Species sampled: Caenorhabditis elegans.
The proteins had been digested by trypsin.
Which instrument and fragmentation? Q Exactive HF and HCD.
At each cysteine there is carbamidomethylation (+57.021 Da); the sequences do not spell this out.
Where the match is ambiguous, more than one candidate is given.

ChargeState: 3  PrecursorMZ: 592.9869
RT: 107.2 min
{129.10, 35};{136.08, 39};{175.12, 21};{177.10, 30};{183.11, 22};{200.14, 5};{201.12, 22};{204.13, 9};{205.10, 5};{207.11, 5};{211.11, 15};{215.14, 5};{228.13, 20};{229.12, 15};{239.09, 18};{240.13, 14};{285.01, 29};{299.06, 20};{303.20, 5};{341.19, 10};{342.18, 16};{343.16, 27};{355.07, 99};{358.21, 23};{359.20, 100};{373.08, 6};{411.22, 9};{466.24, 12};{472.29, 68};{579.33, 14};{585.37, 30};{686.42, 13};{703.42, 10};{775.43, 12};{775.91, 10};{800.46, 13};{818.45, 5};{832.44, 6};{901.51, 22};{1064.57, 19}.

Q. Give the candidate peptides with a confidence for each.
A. LNDLEKYTNTLLPSR
Confidence in the match: 0.99

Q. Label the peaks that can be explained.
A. imm(Y) (136.08), y1+ (175.12), a2+ (200.14), int. DL-CO (201.12), b2-NH3+ (211.11), int. TL (215.14), b2+ (228.13), int. DL (229.12), y3-H2O+ (341.19), y3-NH3+ (342.18), b3+ (343.16), y3+ (359.20), y4+ (472.29), y5+ (585.37), y6+ (686.42), y7+ (800.46), y14++ (832.44), y8+ (901.51), y9+ (1064.57)

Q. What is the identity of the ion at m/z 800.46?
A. The identity of the m/z 800.46 peak is y7+: the last 7 residues (NTLLPSR), charge 1+.

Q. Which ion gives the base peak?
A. mz=359.20; ion=y3+; description=the last 3 residues (PSR), charge 1+